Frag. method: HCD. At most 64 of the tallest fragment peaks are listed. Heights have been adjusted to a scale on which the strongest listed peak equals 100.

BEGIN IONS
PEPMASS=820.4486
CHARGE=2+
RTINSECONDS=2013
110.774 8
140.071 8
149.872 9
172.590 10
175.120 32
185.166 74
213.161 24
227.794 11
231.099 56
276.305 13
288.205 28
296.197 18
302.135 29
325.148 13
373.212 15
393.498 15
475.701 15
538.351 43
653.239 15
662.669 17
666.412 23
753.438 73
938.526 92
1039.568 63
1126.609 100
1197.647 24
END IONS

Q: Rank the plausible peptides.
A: VITEASTGQSQHLIR [near certain]

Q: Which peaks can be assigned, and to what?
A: 1126.609 is y10, 938.526 is y8, 185.166 is a2, 753.438 is y6, 1039.568 is y9, 231.099 is internal TE, 538.351 is y4, 175.120 is y1, 302.135 is internal TEA, 288.205 is y2, 1197.647 is y11, 213.161 is b2, 666.412 is y5, 296.197 is b3-H2O